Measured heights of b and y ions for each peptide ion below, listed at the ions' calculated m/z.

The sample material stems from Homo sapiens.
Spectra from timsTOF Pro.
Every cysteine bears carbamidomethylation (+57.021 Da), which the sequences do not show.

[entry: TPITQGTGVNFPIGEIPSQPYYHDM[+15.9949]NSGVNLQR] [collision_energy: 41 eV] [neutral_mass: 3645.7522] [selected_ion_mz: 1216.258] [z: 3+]
m/z | abundance | assignment
1217.5764 | 100 | y21++
756.3887 | 86 | b8
312.1918 | 68 | b3
699.3672 | 67 | b7
1116.5684 | 63 | b11
1249.6212 | 60 | b23++
530.3045 | 55 | y4
919.4180 | 48 | y15++
541.2980 | 46 | b5
416.2616 | 42 | y3
969.5000 | 40 | b10
598.3195 | 38 | b6
413.2395 | 34 | b4
855.4570 | 33 | b9
1011.4603 | 28 | y17++
1625.8534 | 13 | b16

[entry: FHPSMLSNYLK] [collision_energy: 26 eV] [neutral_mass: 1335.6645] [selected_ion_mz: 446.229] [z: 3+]
m/z | abundance | assignment
285.1346 | 100 | b2
624.3351 | 88 | y5
737.4192 | 88 | y6
713.3439 | 41 | b6
382.1874 | 34 | b3
469.2194 | 34 | b4
600.2599 | 32 | b5
423.2602 | 25 | y3
537.3031 | 22 | y4

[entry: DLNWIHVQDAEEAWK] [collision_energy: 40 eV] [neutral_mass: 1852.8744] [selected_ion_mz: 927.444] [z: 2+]
m/z | abundance | assignment
976.4371 | 100 | y8
529.2405 | 96 | b4
1075.5055 | 96 | y9
733.3515 | 91 | y6
343.1612 | 89 | b3
533.2719 | 78 | y4
642.3246 | 74 | b5
1121.5375 | 60 | b9
779.3835 | 59 | b6
878.4519 | 56 | b7
333.1921 | 55 | y2
1212.5643 | 53 | y10
1321.6172 | 43 | b11
1450.6598 | 22 | b12
1521.6969 | 10 | b13

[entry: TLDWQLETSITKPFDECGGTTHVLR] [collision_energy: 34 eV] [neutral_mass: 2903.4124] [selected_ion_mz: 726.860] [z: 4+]
m/z | abundance | assignment
387.2714 | 100 | y3
1129.5419 | 45 | y10
524.3303 | 43 | y4
783.4471 | 42 | y7
1131.0652 | 39 | y20++
1074.5103 | 37 | b9
288.2030 | 30 | y2
1010.0018 | 29 | y18++
859.4200 | 22 | y15++
840.4686 | 20 | y8
625.3780 | 20 | y5
696.3223 | 16 | y12++
1616.7849 | 6 | y14

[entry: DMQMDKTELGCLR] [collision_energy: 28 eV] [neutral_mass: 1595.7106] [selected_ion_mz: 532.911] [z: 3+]
m/z | abundance | assignment
546.2793 | 100 | y9++
374.1945 | 95 | y6++
747.3818 | 73 | y6
848.4294 | 54 | y7
247.0747 | 49 | b2
618.3392 | 45 | y5
505.2551 | 10 | y4

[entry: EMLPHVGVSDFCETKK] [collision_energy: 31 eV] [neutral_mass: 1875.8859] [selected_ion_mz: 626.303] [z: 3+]
m/z | abundance | assignment
665.3287 | 100 | y5
703.8403 | 93 | y12++
752.3666 | 81 | y13++
406.7022 | 79 | y6++
464.2157 | 71 | y7++
635.3108 | 68 | y11++
808.9087 | 67 | y14++
507.7317 | 55 | y8++
505.2980 | 50 | y4
874.4290 | 50 | y15++
374.1744 | 49 | b3
1113.5245 | 47 | y9
812.3971 | 47 | y6
376.2554 | 41 | y3
275.2078 | 40 | y2
1065.5034 | 38 | b10
1014.4561 | 33 | y8
863.4444 | 32 | b8
950.4764 | 29 | b9
865.8975 | 28 | b15++
261.0904 | 27 | b2
1170.5459 | 27 | y10
764.3760 | 25 | b7
927.4241 | 24 | y7
608.2861 | 23 | b5
1269.6144 | 5 | y11

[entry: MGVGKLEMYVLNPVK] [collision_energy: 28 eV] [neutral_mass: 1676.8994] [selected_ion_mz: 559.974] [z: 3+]
m/z | abundance | assignment
343.2340 | 100 | y3
773.9367 | 63 | y14++
669.4294 | 46 | y6
668.3436 | 43 | b12++
667.3810 | 29 | y11++
1335.6799 | 28 | b12
715.3807 | 26 | b7
457.2769 | 26 | y4
473.2541 | 24 | b5
570.3610 | 24 | y5
695.8918 | 20 | y12++
846.4212 | 19 | b8
1108.5530 | 19 | b10
1009.4846 | 18 | b9
963.5332 | 16 | y8
832.4927 | 12 | y7
1092.5758 | 8 | y9
1205.6599 | 7 | y10

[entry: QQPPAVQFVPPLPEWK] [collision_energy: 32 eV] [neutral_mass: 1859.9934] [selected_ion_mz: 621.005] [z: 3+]
m/z | abundance | assignment
559.2875 | 100 | y4
621.3355 | 95 | b6
769.4243 | 52 | y6
866.4771 | 49 | y7
354.1772 | 43 | b3
896.4625 | 35 | b8
995.5309 | 34 | b9
433.7422 | 33 | y7++
522.2671 | 32 | b5
749.3940 | 23 | b7
451.2299 | 12 | b4

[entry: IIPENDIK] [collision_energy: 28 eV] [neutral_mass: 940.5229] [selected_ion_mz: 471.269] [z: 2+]
m/z | abundance | assignment
715.3621 | 100 | y6
618.3093 | 62 | y5
489.2667 | 47 | y4
260.1969 | 40 | y2
375.2238 | 39 | y3
828.4462 | 39 | y7
227.1754 | 22 | b2